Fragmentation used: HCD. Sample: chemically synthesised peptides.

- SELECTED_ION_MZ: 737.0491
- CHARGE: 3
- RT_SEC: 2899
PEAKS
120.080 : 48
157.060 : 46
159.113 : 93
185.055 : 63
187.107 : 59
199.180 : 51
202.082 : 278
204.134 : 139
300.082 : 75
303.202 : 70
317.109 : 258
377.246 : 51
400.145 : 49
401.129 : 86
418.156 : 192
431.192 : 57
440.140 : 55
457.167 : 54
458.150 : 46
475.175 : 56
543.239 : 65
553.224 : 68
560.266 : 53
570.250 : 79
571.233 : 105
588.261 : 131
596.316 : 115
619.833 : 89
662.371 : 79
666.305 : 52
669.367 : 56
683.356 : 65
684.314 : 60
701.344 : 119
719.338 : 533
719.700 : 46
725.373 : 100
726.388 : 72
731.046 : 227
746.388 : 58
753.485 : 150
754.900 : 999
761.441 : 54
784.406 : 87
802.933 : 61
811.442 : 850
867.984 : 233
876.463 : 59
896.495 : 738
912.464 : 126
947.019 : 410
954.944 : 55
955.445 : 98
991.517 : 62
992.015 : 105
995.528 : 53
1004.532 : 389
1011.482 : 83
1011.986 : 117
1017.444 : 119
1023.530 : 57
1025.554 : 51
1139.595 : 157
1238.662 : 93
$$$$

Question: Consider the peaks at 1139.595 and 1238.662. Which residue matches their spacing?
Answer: The separation is 99.067, consistent with valine (V) at residue mass 99.068.

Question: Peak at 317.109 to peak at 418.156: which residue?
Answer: That is a gap of 101.047, so it matches threonine (T) (residue mass 101.048).

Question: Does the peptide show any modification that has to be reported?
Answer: Nope.

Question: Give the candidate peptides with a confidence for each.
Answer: SNDTGLLGNVVNIQTGHWVGK
Conf.: firm, 99%

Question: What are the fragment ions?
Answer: 204.134 is y2, 303.202 is y3, 683.356 is y6, 784.406 is y7, 912.464 is y8, 1025.554 is y9, 1139.595 is y10, 1238.662 is y11, 619.833 is y11++, 669.367 is y12++, 726.388 is y13++, 754.900 is y14++, 811.442 is y15++, 867.984 is y16++, 896.495 is y17++, 947.019 is y18++, 1004.532 is y19++, 202.082 is b2, 317.109 is b3, 418.156 is b4, 475.175 is b5, 588.261 is b6, 701.344 is b7, 187.107 is y2-NH3, 746.388 is y14-NH3++, 802.933 is y15-NH3++, 995.528 is y19-H2O++, 185.055 is b2-NH3, 300.082 is b3-NH3, 400.145 is b4-H2O, 401.129 is b4-NH3, 457.167 is b5-H2O, 458.150 is b5-NH3, 570.250 is b6-H2O, 571.233 is b6-NH3, 684.314 is b7-NH3, 560.266 is a6, 731.046 is p-H2O+++

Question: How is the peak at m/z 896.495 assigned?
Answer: The ion y17++ accounts for m/z 896.495: the last 17 residues (GLLGNVVNIQTGHWVGK), charge 2+.

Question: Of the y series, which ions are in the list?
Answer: y2, y3, y6, y7, y8, y9, y10, y11, y12, y13, y14, y15, y16, y17, y18 and y19.